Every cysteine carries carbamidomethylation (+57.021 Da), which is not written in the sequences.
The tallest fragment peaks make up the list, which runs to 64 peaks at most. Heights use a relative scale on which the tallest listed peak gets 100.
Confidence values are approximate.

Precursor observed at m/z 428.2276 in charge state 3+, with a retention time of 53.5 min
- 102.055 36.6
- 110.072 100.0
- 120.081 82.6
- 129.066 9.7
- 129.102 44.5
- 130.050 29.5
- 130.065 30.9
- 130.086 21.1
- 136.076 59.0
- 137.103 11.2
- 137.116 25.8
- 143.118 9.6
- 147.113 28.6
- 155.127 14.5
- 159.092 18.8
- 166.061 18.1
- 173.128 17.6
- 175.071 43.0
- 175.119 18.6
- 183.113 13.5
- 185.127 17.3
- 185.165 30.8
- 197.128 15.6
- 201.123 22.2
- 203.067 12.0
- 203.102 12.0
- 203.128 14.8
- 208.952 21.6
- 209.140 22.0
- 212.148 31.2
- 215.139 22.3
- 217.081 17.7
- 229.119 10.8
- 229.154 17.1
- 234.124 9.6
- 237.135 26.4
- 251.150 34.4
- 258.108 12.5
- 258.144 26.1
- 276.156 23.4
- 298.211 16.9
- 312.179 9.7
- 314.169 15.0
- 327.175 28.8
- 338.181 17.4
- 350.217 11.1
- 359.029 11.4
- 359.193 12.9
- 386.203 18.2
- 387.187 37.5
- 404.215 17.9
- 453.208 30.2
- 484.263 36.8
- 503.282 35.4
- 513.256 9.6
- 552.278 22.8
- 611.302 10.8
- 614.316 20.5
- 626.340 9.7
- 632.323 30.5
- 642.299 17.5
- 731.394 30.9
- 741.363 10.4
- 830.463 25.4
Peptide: DSIHVVEVQEK
Confidence: high
Mods: none; Molecular formula: C55H91N15O20; Matched intensity: 44%; Cleavages seen: 9 of 10; Protein: F-actin-capping protein subunit beta (CAPZB, P47756); Position in protein: 149-159; Observed mass: 1281.661 Da; Order not fixed by the main ion series: D1-S2
Explained peaks:
m/z 110.072: H immonium
m/z 129.102: y1-18
m/z 175.071: a2
m/z 387.187: y3-17
m/z 484.263: y8(2+)
m/z 102.055: E immonium
m/z 503.282: y4
m/z 731.394: y6
m/z 632.323: y5
m/z 453.208: b4
m/z 147.113: y1
m/z 258.144: y2-18
m/z 830.463: y7
m/z 276.156: y2
m/z 552.278: b5
m/z 130.086: y1-17
m/z 614.316: y5-18
m/z 386.203: y3-18
m/z 404.215: y3
m/z 338.181: int. SIH
m/z 203.067: b2
m/z 350.217: int. IHV

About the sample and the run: This one is from Homo sapiens. Experimental condition: material: formalin-fixed paraffin-embedded tumor tissue; clinical group: diffuse large B-cell lymphoma; mixed: patient tumor and super-SILAC cell line standard; extract: tryptic peptides, strong anion exchange fractionation. For these spectra the fragmentation method was HCD.